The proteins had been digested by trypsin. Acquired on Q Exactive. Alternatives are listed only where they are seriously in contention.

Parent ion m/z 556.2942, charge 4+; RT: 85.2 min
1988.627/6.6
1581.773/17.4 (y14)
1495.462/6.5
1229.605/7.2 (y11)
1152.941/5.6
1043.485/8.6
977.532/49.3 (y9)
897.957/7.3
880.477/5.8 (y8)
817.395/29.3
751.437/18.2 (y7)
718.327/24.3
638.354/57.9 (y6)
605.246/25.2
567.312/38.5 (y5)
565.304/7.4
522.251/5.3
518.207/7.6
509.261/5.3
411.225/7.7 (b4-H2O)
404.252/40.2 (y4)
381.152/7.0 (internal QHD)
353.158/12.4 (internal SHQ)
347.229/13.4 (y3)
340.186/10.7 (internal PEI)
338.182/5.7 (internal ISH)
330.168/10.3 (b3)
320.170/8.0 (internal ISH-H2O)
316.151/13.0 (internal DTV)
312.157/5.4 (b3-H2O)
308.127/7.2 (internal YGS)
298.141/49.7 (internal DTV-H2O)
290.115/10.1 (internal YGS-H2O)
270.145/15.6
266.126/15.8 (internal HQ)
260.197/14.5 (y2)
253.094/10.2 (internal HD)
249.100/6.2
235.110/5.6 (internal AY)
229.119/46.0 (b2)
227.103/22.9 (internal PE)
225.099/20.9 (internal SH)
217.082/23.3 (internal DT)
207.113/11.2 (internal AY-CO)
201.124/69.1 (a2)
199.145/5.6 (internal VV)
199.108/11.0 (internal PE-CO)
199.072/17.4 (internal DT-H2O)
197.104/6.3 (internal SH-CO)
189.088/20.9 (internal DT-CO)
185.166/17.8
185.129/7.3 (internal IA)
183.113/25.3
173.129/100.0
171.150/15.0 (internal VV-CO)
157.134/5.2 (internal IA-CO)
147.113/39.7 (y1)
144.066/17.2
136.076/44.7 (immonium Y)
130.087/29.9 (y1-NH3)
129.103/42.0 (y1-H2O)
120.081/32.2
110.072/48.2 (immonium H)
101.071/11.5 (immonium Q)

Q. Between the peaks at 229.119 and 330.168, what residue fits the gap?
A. The separation is 101.049, consistent with threonine (T) at residue mass 101.048.

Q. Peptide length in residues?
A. It contains 20 residues.

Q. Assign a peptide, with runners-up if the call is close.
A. IDTVVISHQHDPEIAYGSLK, very strong, 99%